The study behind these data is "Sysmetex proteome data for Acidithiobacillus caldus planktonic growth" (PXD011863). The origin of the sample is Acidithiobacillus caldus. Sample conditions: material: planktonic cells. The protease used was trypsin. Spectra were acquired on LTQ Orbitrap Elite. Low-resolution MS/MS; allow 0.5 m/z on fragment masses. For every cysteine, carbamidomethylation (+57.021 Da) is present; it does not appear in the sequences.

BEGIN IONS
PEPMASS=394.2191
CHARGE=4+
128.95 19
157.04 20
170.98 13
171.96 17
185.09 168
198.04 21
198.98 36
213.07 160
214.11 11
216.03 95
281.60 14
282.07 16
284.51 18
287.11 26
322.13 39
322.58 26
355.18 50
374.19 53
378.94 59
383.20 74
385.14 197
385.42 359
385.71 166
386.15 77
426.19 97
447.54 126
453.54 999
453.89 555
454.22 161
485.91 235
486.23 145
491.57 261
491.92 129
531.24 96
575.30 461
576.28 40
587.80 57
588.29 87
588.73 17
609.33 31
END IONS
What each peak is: 374.19 is y3 +AQR, 588.29 is y5 +LT, 531.24 is y9++, 587.80 is y10++ +L, 453.54 is y12+++ +AI, 491.57 is y13+++ +N, 216.03 is b2 +TN, 287.11 is b3 +A, 157.04 is y1-H2O, 198.04 is b2-H2O, 198.98 is b2-NH3, 383.20 is b4-NH3
Call: TNAILAQHHLTAQR (confidence 99%)
Mods: none; Elemental formula: C67H112N24O20; Theoretical neutral mass: 1572.8485 Da; Cleavages seen: 7 of 13; Measured neutral mass: 1572.847 Da; Order taken from the database: A6-H9, L10-T11, A12-R14